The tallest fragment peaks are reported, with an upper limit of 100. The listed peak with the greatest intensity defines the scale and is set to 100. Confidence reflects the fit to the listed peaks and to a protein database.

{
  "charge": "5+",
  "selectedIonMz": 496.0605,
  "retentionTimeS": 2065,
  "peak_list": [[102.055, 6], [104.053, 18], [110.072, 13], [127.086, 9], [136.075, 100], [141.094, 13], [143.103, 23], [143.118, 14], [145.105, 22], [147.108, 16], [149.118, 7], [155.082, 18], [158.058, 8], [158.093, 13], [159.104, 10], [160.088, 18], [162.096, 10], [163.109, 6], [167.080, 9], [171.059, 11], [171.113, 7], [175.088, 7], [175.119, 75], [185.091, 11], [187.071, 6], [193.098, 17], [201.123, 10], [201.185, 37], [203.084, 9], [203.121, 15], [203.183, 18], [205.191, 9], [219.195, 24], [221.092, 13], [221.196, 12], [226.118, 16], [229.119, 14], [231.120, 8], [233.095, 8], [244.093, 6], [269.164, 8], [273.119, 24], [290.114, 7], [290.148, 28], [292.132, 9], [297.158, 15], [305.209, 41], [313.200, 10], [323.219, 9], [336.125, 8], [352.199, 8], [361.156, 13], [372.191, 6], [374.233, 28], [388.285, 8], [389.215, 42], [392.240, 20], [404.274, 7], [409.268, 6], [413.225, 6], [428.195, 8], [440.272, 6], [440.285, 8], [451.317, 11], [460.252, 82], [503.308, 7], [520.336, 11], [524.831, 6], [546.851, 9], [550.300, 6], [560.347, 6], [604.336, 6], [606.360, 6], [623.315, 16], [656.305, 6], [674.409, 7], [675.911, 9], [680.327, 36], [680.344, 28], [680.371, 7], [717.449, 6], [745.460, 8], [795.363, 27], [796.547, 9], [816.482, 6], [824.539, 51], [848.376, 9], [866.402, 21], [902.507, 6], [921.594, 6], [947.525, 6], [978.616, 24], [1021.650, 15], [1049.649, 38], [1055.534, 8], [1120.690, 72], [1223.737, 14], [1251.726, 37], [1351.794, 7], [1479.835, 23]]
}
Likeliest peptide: [iTRAQ8plex]-SK[iTRAQ8plex]PGAAMVEMADGYAVDR [99%]
Monoisotopic mass: 2475.2711 Da
Precursor error: -2.0 ppm
Share of listed intensity explained: 59%
Backbone bonds with an ion: 17 of 17
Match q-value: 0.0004
Protein: Heterogeneous nuclear ribonucleoprotein L (Hnrnpl, Q8R081)
Residues: 414-431
Taxon: Mus musculus
Measured neutral mass: 2475.266 Da
Fragment ions: E immonium = 102.055; M immonium = 104.053; int(PG-CO) = 127.086; Y immonium = 136.075; int(AV-CO) = 143.118; int(PG) = 155.082; y1-NH3 = 158.093; int(AV) = 171.113; int(AM-CO) = 175.088; y1 = 175.119; int(AD) = 187.071; int(GY-CO) = 193.098; int(VE-CO) = 201.123; int(AM) = 203.084; int(GY) = 221.092; int(PGA) = 226.118; int(VE) = 229.119; int(ADG) = 244.093; y2-NH3 = 273.119; y2 = 290.148; int(PGAA) = 297.158; y3-NH3 = 372.191; y3 = 389.215; b1 = 392.240; int(PGAAM) = 428.195; y4 = 460.252; y5 = 623.315; b8^2 = 675.911; y6 = 680.344; y7 = 795.363; a2 = 796.547; b2 = 824.539; y8-H2O = 848.376; y8 = 866.402; b3 = 921.594; b4 = 978.616; b5 = 1049.649; b6 = 1120.690; a7 = 1223.737; b7 = 1251.726; b9 = 1479.835

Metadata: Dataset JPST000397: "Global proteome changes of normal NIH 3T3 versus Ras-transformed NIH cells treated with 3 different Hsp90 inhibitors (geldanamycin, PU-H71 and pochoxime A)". Sample organism: Mus musculus. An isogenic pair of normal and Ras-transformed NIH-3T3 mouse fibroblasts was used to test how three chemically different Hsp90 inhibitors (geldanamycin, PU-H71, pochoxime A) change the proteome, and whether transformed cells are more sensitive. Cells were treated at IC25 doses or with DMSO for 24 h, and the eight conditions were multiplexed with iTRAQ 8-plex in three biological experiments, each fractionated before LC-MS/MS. Experimental condition: material: cultured fibroblast cells; time: 24 h treatment; medium: DMEM with 10% fetal bovine serum; mixed in run: normal NIH-3T3 and Ras-transformed NIH-3T3 cells treated with vehicle (DMSO), geldanamycin, PU-H71 or pochoxime A. The peptides result from digestion with trypsin. Note that the instrument was TripleTOF 5600.